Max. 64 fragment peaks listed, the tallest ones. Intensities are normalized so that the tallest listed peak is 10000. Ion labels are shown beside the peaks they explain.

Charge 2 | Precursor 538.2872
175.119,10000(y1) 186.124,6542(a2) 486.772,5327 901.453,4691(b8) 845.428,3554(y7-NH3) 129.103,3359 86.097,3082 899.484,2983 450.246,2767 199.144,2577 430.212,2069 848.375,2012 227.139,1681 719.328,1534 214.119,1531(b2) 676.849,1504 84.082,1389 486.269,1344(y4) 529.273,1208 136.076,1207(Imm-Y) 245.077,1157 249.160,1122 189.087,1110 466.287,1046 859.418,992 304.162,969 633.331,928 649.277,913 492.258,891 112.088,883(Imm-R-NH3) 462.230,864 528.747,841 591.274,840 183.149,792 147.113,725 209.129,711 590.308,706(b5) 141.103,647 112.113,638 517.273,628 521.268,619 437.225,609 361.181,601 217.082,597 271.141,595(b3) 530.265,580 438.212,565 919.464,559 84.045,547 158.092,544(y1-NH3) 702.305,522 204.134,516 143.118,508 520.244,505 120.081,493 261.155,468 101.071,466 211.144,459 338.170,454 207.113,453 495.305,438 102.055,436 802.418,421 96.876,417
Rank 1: (cam)-GVGYRPVDR
Estimated confidence: very weak
Close rivals: nothing close

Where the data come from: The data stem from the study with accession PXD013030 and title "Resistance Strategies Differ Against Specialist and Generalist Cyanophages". Conditions of this sample: organism: Synechococcus; treatment: cyanophage infection. The digestion used trypsin. Which instrument and fragmentation? Q Exactive and HCD.